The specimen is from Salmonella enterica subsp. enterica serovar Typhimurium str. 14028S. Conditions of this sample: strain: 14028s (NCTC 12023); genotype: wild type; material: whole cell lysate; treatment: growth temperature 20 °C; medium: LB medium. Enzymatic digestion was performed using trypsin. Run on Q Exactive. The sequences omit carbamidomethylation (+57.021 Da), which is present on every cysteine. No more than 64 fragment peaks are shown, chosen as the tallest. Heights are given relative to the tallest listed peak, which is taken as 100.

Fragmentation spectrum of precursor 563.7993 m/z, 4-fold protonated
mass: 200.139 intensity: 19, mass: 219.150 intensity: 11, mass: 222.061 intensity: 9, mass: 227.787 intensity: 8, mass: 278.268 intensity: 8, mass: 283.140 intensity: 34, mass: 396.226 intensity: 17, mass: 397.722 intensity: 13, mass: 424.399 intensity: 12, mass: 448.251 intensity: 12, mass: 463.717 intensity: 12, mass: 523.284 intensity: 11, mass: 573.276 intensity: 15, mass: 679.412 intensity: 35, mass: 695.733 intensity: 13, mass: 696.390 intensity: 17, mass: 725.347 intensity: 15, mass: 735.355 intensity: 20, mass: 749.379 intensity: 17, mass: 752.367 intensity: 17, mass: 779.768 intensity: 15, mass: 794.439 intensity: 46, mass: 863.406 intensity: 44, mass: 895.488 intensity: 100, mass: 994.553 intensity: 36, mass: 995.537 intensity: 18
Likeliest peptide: FGDKWTQPANIVTN[+0.9840]GAYKLK
Assignment confidence: fairly confident, 90%
Modifications: deamidation on N14 | Calculated monoisotopic mass: 2251.1637 Da | Cleavages seen: 7 of 19 | Precursor neutral mass: 2251.168 Da | Residues the ladder does not order: F1-T6, P8-N10, G15-K20
What each peak is: y8 895.488; y7 794.439; b7 863.406; y9 994.553; y6 679.412; int. PAN 283.140; b6 735.355; int. PANI 396.226; b10++ 573.276; y7++ 397.722; y8++ 448.251